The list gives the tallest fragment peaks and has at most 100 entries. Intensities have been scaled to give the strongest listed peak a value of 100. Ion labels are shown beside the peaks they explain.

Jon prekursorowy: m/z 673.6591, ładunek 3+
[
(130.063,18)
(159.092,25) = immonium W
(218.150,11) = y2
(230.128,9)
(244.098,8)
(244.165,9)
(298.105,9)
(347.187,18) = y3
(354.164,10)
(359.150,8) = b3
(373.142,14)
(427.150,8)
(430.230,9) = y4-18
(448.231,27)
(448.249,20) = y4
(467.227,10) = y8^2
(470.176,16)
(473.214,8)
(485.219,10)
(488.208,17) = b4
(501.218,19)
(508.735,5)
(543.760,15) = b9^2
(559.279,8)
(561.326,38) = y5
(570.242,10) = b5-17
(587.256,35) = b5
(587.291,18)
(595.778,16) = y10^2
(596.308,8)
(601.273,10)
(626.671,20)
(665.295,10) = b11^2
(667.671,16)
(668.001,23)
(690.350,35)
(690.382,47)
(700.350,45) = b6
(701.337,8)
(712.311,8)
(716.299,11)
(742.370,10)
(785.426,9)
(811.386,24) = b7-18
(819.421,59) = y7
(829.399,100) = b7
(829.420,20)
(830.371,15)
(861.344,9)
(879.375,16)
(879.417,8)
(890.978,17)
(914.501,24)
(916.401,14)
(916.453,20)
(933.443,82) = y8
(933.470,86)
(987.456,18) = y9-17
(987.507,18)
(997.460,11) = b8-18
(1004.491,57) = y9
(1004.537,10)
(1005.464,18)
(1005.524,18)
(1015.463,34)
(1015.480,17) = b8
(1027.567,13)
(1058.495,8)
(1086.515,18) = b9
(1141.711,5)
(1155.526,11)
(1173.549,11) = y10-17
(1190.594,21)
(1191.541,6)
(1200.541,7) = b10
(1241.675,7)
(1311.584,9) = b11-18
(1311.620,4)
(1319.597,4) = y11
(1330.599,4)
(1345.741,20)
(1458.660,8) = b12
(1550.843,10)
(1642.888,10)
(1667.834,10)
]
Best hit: DDKEVLEWANEELTEAK [very strong]
Theoretical neutral mass: 2017.9480 Da
Precursor error: +3.7 ppm
Intensity explained: 45%
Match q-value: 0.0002
Species: Fasciola hepatica
Neutral mass: 2017.955 Da
Order taken from the database: D1-K3, A16-K17

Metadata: The sample material stems from Fasciola hepatica. The sample: material: extracellular vesicles from excretory-secretory products; time: adult stage, 5 h culture; extract: gravity flow dialysis isolation. The digesting enzyme was trypsin.